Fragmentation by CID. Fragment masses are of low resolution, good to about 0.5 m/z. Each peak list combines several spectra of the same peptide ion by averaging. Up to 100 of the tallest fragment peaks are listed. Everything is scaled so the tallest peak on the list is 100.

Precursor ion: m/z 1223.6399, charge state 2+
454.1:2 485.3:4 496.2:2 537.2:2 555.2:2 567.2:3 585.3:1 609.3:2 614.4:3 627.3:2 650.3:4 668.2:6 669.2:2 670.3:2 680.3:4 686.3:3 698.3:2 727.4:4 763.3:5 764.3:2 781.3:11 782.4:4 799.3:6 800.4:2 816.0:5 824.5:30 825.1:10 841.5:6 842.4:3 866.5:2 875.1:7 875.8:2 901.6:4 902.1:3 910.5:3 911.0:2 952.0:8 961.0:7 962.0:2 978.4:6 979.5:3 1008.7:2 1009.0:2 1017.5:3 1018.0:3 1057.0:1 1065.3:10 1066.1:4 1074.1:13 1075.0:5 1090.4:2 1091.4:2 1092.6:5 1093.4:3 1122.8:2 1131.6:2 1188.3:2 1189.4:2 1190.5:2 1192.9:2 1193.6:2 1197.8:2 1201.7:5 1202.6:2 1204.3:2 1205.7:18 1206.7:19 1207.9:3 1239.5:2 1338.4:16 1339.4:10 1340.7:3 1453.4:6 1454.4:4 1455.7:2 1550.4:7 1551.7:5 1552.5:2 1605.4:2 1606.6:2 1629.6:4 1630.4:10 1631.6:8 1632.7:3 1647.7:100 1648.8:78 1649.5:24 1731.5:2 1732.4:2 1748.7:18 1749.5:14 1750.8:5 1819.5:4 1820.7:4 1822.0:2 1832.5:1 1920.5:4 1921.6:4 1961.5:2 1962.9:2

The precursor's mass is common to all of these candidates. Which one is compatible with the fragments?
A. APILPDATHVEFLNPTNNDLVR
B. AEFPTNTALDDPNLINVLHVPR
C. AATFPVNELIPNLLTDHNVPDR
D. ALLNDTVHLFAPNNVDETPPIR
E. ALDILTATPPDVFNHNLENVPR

ALDILTATPPDVFNHNLENVPR, candidate E. The b and y ions that match come to 2 for A, 1 for B, 4 for C, 6 for D and 30 for E.

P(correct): 0.99
Fragment assignments: 485.3 = y4, 841.5 = y7, 978.4 = y8, 1092.6 = y9, 1239.5 = y10, 1338.4 = y11, 1647.7 = y14, 824.5 = y14²⁺, 1748.7 = y15, 910.5 = y16²⁺, 961.0 = y17²⁺, 1017.5 = y18²⁺, 1074.1 = y19²⁺, 1131.6 = y20²⁺, 799.3 = b8, 1629.6 = y14-H2O, 952.0 = y17-H2O²⁺, 609.3 = b6-H2O, 680.3 = b7-H2O, 781.3 = b8-H2O, 1090.4 = b11-H2O, 782.4 = b8-H2O 13C, 800.4 = b8 13C, 842.4 = y7 13C, 979.5 = y8 13C, 1091.4 = b11-H2O 13C, 1093.4 = y9 13C, 1339.4 = y11 13C, 1648.8 = y14 13C, 1749.5 = y15 13C